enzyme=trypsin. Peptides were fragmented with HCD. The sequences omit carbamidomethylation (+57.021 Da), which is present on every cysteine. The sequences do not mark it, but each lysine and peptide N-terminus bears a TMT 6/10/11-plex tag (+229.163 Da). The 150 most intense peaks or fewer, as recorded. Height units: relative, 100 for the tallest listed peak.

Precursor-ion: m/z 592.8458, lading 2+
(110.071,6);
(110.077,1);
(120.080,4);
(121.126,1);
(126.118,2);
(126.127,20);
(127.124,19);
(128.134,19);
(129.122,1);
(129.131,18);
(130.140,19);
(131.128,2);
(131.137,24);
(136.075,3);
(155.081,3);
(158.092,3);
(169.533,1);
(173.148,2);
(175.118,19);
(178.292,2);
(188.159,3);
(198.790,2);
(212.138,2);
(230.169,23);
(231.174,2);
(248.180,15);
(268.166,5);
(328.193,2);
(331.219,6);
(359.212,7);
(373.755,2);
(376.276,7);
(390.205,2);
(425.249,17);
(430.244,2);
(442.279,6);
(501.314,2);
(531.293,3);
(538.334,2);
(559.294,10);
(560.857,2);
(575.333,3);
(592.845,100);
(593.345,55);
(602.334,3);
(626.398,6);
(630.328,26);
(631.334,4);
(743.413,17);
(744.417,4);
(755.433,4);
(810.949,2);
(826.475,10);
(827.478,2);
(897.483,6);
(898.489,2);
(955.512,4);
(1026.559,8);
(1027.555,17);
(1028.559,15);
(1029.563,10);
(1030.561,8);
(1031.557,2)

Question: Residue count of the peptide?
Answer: The peptide has 9 residues.

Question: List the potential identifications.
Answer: EAEALPGLR 99%

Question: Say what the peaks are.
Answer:
126.118 → reporter ion
126.127 → reporter ion
127.124 → reporter ion
128.134 → reporter ion
129.131 → reporter ion
130.140 → reporter ion
131.137 → reporter ion
155.081 → int. PG
158.092 → y1-NH3
175.118 → y1
230.169 → intact tag
231.174 → intact tag isotope
268.166 → int. LPG
328.193 → y3-NH3
331.219 → a1
359.212 → b1
425.249 → y4-NH3
430.244 → b2
442.279 → y4
531.293 → a3
538.334 → y5-NH3
559.294 → b3
592.845 → prec++
593.345 → prec++ isotope
602.334 → a4
626.398 → y6
630.328 → b4
631.334 → b4 isotope
743.413 → b5
744.417 → b5 isotope
755.433 → y7
826.475 → y8
827.478 → y8 isotope
897.483 → b7
898.489 → b7 isotope